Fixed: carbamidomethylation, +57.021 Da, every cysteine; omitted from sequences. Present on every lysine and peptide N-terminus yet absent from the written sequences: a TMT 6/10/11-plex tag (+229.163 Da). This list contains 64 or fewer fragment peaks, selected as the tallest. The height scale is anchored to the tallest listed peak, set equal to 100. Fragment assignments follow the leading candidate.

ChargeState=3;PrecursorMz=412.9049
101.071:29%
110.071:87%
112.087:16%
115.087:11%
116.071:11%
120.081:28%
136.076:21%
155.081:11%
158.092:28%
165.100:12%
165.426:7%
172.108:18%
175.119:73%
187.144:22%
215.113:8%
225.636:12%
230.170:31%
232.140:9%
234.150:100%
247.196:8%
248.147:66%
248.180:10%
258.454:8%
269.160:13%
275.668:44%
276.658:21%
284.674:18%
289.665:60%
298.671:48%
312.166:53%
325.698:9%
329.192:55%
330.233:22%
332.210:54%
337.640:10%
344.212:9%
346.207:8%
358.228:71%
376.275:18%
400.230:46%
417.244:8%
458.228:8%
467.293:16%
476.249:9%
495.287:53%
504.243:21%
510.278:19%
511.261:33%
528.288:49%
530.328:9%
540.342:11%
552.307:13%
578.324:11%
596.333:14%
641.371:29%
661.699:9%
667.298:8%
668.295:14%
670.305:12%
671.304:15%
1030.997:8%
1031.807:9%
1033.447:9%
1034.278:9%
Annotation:
- 101.071: Q immonium
- 110.071: H immonium
- 112.087: R-NH3 immonium
- 155.081: internal PG
- 158.092: y1-NH3+
- 165.100: y3++
- 175.119: y1+
- 215.113: y2-NH3+
- 230.170: tag ion
- 232.140: y2+
- 248.147: b2++
- 289.665: b3-H2O++
- 298.671: b3++
- 312.166: y3-NH3+
- 329.192: y3+
- 330.233: a1+
- 346.207: b4-H2O++
- 358.228: b1+
- 400.230: y4+
- 467.293: a2+
- 495.287: b2+
- 511.261: y5-NH3+
- 528.288: y5+
- 578.324: b3-H2O+
- 596.333: b3+
- 641.371: y6+
Proposed peptides:
- QHTLQAPGR | firm
Modifications: only the fixed ones
Calculated mass: 1235.6938 Da
Error: -0.7 ppm
Bonds covered: 8 of 8
Protein: Heat shock 70 kDa protein 14 (Hspa14, Q99M31)
Position in protein: 427-435
Neutral mass: 1235.693 Da
Stretches of unproven order: none

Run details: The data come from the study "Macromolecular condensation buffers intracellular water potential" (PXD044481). Taxon: Mus musculus. The sample: material: primary lung fibroblasts; tmt channels: control, hypoosmotic, hyperosmotic, low temperature, high temperature (duplicates) mixed in one run. The protease used was trypsin. Spectra from Q Exactive, fragmentation method HCD.